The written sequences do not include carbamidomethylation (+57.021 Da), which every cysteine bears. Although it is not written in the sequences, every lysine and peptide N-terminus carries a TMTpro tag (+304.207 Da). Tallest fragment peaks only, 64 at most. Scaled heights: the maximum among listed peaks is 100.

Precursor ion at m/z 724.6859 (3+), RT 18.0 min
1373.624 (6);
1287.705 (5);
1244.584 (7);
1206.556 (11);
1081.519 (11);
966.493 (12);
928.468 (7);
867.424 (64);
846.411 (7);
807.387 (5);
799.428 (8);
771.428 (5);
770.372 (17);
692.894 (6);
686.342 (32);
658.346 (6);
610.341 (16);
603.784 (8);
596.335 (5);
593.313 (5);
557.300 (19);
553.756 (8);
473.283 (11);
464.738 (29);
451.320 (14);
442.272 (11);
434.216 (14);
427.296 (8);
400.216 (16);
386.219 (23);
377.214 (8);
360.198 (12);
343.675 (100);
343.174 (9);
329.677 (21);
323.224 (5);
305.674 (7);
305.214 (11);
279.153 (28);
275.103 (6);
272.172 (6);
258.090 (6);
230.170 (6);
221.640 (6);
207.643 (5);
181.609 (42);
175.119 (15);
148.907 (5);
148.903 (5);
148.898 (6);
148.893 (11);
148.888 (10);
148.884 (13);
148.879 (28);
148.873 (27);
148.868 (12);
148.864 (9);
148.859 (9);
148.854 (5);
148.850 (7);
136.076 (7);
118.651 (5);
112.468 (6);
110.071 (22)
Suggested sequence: HDEIEYDVPCHLQGR
Estimated confidence: very high, 99%
Modifications: only the fixed ones
Formula: C87[13C]7H143N25[15N]2O30S
Monoisotopic mass: 2171.0390 Da
Precursor mass error: -1.5 ppm
Cleavages seen: 13 of 14
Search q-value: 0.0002
Taxon: Homo sapiens
Neutral mass: 2171.036 Da
Order not shown by the fragments: Q13-G14
Fragment annotation: 343.68 b(3)^2; 867.42 y(7); 686.34 b(3); 464.74 b(5)^2; 279.15 b(2)^2; 110.07 H immonium; 557.30 b(2); 770.37 y(6); 400.22 b(4)^2; 610.34 y(5); 175.12 y(1); 434.22 y(7)^2; 360.20 y(3); 966.49 y(8); 473.28 y(4); 1081.52 y(9); 1206.56 b(7); 442.27 b(1); 305.21 tag ion; 343.17 y(3)-17; 799.43 b(4); 603.78 b(7)^2; 136.08 Y immonium; 928.47 b(5); 305.67 y(5)^2; 1244.58 y(10); 221.64 b(1)^2; 258.09 int. PC; 658.35 a(3); 1373.62 y(11); 593.31 y(5)-17; 771.43 a(4)

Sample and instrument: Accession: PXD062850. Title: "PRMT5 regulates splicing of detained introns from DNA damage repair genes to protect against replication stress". This sample is of Homo sapiens origin. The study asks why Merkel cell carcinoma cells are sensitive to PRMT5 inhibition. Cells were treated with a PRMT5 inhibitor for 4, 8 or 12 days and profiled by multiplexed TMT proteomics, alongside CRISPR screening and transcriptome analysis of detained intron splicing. Peptides were generated by digestion with trypsin. Fragmentation was carried out by HCD, with Orbitrap Eclipse as the instrument.